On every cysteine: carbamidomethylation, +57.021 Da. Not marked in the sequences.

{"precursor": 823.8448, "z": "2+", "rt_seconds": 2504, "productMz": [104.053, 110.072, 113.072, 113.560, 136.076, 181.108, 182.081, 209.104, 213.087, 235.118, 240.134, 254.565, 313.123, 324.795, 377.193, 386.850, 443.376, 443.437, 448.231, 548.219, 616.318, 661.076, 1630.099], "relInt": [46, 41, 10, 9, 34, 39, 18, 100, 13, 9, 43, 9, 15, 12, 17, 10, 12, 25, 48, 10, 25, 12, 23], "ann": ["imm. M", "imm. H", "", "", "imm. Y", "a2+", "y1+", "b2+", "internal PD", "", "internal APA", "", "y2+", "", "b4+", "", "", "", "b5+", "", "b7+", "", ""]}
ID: HAPAAPAPDM(ox)GGMGGMY
Certainty: low
Also possible: HAPAAPAPDMGGM(ox)GGMY (low)
Positional isomers that this scan does not fully resolve.

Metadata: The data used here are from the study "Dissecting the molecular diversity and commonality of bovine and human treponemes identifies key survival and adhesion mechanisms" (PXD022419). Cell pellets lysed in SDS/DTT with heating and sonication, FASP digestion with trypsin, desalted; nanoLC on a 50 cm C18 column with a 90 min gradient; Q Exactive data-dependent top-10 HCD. Experimental condition: material: cell pellet. The proteins underwent trypsin digestion. Instrument = Q Exactive.